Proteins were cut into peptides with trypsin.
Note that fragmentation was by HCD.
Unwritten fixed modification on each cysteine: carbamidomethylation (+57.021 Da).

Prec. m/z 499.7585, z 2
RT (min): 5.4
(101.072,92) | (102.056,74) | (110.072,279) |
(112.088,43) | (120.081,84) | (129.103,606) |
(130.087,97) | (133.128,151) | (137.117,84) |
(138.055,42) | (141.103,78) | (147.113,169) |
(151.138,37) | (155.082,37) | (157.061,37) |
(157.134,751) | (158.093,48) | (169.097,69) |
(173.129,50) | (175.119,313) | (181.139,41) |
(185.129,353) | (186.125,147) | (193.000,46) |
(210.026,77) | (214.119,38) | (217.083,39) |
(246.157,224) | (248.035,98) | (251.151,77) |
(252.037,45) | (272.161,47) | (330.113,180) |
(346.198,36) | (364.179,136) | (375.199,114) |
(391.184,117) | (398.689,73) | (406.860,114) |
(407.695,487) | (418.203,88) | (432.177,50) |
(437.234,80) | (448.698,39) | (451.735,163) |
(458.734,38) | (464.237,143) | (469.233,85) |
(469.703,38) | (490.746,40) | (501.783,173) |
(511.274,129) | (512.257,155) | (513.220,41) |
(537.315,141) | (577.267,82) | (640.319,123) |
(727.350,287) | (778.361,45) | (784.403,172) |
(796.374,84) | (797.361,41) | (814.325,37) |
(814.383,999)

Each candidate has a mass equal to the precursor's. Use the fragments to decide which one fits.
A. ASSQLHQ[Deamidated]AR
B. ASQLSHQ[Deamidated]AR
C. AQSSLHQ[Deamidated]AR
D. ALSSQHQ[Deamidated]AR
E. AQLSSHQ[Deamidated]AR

D: ALSSQHQ[Deamidated]AR.

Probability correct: 0.95
Peaks accounted for:
101.072 Q immonium
110.072 H immonium
112.088 R-NH3 immonium
157.134 a2
158.093 y1-NH3
175.119 y1
185.129 b2
246.157 y2
272.161 b3
364.179 y6++
375.199 y3
398.689 y7-H2O++
407.695 y7++
464.237 y8++
490.746 p-H2O++
512.257 y4
640.319 y5
727.350 y6
796.374 y7-H2O
797.361 y7-NH3
814.383 y7